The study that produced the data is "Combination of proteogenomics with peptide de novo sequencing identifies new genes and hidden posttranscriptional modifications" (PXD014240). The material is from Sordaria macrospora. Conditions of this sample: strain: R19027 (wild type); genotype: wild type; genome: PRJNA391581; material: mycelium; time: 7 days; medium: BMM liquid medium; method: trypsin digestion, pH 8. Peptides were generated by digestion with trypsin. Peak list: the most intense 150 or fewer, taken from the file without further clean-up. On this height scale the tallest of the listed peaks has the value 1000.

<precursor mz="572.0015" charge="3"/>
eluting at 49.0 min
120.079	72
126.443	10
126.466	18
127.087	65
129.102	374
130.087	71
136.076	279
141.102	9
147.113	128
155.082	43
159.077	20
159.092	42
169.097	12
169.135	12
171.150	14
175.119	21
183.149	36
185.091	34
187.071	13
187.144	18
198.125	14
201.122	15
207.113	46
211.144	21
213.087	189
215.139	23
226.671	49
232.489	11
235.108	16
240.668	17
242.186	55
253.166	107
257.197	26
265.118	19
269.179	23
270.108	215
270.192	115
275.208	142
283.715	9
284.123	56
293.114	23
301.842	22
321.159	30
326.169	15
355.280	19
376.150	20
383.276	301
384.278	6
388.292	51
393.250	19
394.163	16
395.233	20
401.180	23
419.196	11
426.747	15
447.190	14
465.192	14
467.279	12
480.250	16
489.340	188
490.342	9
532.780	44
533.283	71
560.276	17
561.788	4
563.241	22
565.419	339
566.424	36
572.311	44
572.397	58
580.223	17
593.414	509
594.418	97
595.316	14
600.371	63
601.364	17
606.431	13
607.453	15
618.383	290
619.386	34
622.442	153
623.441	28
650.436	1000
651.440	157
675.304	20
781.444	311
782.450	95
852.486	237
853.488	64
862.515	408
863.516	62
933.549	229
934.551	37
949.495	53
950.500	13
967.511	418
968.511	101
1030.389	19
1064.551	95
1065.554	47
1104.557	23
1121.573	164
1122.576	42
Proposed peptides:
1) LRLPLGPDAYETLKK (prob. 99%)
Modified residues: none
Formula: C79H132N20O22
Calculated monoisotopic mass: 1712.9825 Da
Precursor mass error: +0.1 ppm
Share of listed intensity explained: 91%
Bond coverage: 13 of 14
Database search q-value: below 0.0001
Protein match: NAD(P)-binding protein (SMACR_08709, A0A8S8ZPM6)
Protein positions: 267-281
Precursor neutral mass: 1712.983 Da
Residues the ladder does not order: L1-R2
Fragment assignments: b2-NH3²⁺ (127.087); y1-H2O (129.102); y1-NH3 (130.087); imm. Y (136.076); y1 (147.113); internal GP (155.082); internal DA-CO (159.077); internal LP-CO (183.149); internal PD-CO (185.091); internal DA (187.071); internal TL-CO (187.144); internal AY-CO (207.113); internal LP (211.144); internal PD (213.087); internal TL (215.139); internal AY (235.108); b4²⁺ (240.668); internal LK (242.186); b2-NH3 (253.166); y2-H2O (257.197); internal YE-CO (265.118); internal GPD (270.108); b2 (270.192); y2 (275.208); internal PDA (284.123); internal YE (293.114); a3 (355.280); internal YET-H2O (376.150); b3 (383.276); b3 M+1 (384.278); y3 (388.292); internal YET (394.163); y7²⁺ (426.747); internal PDAY (447.190); b9²⁺ (467.279); y4 (489.340); y4 M+1 (490.342); y9²⁺ (532.780); a5 (565.419); a5 M+1 (566.424); b5 (593.414); b5 M+1 (594.418); y5-H2O (600.371); y5 (618.383); y5 M+1 (619.386); a6 (622.442); a6 M+1 (623.441); b6 (650.436); b6 M+1 (651.440); y6 (781.444); y6 M+1 (782.450); y7 (852.486); y7 M+1 (853.488); b8 (862.515); b8 M+1 (863.516); b9 (933.549); b9 M+1 (934.551); y8-H2O (949.495); y8-H2O M+1 (950.500); y8 (967.511); y8 M+1 (968.511); y9 (1064.551); y9 M+1 (1065.554); y10-NH3 (1104.557); y10 (1121.573); y10 M+1 (1122.576)